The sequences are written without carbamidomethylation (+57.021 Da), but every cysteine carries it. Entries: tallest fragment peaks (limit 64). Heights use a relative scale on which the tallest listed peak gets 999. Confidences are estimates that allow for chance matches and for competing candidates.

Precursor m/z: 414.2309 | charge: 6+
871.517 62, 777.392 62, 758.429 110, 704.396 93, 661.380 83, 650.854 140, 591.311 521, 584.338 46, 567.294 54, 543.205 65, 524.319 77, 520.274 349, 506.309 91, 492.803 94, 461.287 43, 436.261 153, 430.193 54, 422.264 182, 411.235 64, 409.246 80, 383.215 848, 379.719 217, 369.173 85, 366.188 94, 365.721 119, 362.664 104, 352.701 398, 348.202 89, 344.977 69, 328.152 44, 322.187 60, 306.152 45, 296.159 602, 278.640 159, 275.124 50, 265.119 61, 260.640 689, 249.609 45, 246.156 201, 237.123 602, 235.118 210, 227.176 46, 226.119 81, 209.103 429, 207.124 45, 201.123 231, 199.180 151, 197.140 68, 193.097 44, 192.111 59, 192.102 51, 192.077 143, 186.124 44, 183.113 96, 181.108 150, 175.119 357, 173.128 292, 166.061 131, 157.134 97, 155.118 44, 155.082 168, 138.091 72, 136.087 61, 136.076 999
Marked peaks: 136.076 Imm-Y, 155.082 internal PG, 173.128 a2, 175.119 y1, 181.108 internal AH-CO, 183.113 b2-H2O, 186.124 internal GK, 192.111 y3++, 199.180 internal II-CO, 201.123 b2, 207.124 internal PH-CO, 209.103 internal AH, 226.119 internal PGA, 227.176 internal II, 235.118 internal PH, 237.123 internal TY-CO, 246.156 y2, 260.640 y4++, 265.119 internal TY, 275.124 internal HH, 296.159 y5++, 322.187 internal IAH, 348.202 internal LPH, 352.701 y6++, 366.188 y3-NH3, 383.215 y3, 409.246 y7++, 411.235 internal PGAGK, 461.287 internal LPHI, 520.274 y4, 524.319 internal PGAGKL, 567.294 y11++, 591.311 y5, 704.396 y6
Best match: VTYPGAGKLPHIIGGSDLIAHHAR - 90%
Mods: none; Calculated mass: 2479.3448 Da; Error: -1.2 ppm; Intensity explained: 75%; Bonds covered: 9 of 23; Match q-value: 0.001; Protein's organism: Homo sapiens; Neutral mass: 2479.342 Da; Order not shown by the fragments: V1-T2, Y3-I13, G14-D17

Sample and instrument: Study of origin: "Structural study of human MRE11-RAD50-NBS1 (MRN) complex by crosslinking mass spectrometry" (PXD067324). Sample: Homo sapiens. Crosslinking mass spectrometry of purified recombinant human MRE11-RAD50-NBS1 (MRN) complex bound to DNA in the presence of ATM, to support cryo-EM structural models of DNA end sensing. One crosslinked gel sample was injected twice with two stepped collision energy settings. The sample: material: purified recombinant MRN complex with ATM and DNA; strain: Expi293F (expression host); treatment: BS3 crosslinking with 80 bp dsDNA, ATP and ATM; extract: in-gel trypsin digest. Peptides were produced with trypsin as the protease. Analysis was carried out on Orbitrap Exploris 480. The software merged each recognised isotope cluster into one peak at charge 1.